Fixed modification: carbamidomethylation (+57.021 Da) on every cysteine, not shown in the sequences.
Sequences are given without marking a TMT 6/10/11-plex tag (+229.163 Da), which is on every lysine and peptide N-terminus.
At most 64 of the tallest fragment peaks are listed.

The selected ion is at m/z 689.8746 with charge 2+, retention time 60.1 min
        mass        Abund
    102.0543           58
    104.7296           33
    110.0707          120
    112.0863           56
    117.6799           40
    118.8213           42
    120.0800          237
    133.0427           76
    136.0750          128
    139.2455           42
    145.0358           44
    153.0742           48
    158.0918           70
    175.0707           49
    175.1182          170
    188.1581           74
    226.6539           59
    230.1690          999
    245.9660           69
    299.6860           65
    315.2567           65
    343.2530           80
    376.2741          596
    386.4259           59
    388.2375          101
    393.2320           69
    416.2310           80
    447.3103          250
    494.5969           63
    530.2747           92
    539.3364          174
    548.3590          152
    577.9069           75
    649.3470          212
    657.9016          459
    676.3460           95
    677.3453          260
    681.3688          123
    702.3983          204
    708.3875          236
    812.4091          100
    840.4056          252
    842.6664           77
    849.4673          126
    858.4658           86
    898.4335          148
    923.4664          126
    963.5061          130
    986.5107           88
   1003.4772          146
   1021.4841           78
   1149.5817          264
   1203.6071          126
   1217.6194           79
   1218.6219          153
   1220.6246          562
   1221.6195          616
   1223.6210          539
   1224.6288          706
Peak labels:
- y1, 376.27
- y2, 539.34
- y3, 702.40
- y4, 849.47
- y5, 963.51
- b2, 416.23
- b3, 530.27
- b4, 677.35
- b5, 840.41
- b6, 1003.48
- a2, 388.24
- a4, 649.35
- a5, 812.41
- imm E, 102.05
- imm F, 120.08
- imm Y, 136.08
- tag ion, 230.17
Interpretation: GENFYYK
Confidence in the match: 0.99
Modified residues: only the fixed ones | Elemental formula: C60[13C]8H97N11[15N]2O17 | Calculated monoisotopic mass: 1377.7334 Da | Share of listed intensity explained: 38% | Bonds covered: 5 of 6 | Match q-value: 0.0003 | Source protein: Papilin, proteoglycan like sulfated glycoprotein (PAPLN, A0ABI7ZKJ8) | Position in protein: 221-227 | Species: Felis catus | Observed mass: 1377.735 Da | Stretches of unproven order: G1-E2

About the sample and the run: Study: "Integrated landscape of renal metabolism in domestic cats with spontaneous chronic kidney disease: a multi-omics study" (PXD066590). The sample was prepared from Felis catus. Sample details: material: kidney cortex. The enzyme used for digestion was trypsin. Acquisition instrument: Orbitrap Fusion Lumos.